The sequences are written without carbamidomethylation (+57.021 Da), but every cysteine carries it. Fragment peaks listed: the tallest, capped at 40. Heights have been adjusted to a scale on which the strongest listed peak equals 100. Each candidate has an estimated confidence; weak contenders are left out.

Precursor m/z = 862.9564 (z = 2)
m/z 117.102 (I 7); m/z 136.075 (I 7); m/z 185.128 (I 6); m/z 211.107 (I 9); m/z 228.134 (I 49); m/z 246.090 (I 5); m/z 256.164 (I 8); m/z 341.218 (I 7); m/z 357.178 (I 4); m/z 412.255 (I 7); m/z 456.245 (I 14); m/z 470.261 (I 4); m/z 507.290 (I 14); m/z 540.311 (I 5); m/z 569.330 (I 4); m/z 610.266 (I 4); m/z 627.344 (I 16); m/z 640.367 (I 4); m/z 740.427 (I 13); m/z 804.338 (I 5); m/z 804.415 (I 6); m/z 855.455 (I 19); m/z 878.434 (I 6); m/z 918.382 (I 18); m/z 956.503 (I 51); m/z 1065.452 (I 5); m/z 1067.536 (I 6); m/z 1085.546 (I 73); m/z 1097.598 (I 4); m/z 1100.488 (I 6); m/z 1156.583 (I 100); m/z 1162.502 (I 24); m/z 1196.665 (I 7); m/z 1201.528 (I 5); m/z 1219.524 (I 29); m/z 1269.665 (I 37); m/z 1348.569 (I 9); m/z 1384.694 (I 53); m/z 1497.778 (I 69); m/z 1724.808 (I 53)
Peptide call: VQLDLAETDLSQGVAR[+10.0083] (confidence 99%)
Matched intensity: 73%
Bonds covered: 13 of 15
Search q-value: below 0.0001
Protein's organism: Homo sapiens
Residues whose order the peaks leave open: V1-Q2, G13-V14
Peak identities:
| m/z | ion |
|---|---|
| 185.128 | y1 +R[+10.0083] |
| 256.164 | y2 +A |
| 412.255 | y4 +GV |
| 540.311 | y5 +Q |
| 627.344 | y6 +S |
| 740.427 | y7 +L |
| 855.455 | y8 +D |
| 956.503 | y9 +T |
| 1085.546 | y10 +E |
| 1156.583 | y11 +A |
| 1269.665 | y12 +L |
| 1384.694 | y13 +D |
| 1497.778 | y14 +L |
| 228.134 | b2 +VQ |
| 341.218 | b3 +L |
| 456.245 | b4 +D |
| 569.330 | b5 +L |
| 640.367 | b6 +A |
| 1067.536 | y10-H2O |
| 804.415 | y15-H2O 2+ |
| 211.107 | b2-NH3 |
| 357.178 | internal QLD |
| 470.261 | internal QLDL |

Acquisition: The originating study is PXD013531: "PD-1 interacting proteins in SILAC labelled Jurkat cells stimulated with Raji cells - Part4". Taxonomy: Homo sapiens. Jurkat-PD-1-OST cells mixed with SILAC heavy (Lys8/Arg10) Raji cells plus SEE, lysed in n-dodecyl-β-maltoside, Strep-Tactin affinity purification, trypsin digestion; Orbitrap Fusion Lumos HCD data-dependent acquisition. Experimental condition: strain: Jurkat T cells with heavy-labelled Raji B cells; material: PD-1-OST affinity-purified complexes from cell lysate; extract: Strep-Tactin affinity purification. The peptides come from proteins digested with trypsin. Run on Orbitrap Fusion Lumos. Peaks come from MaxQuant's processed lists, in which most multiply charged fragments are given as 1+.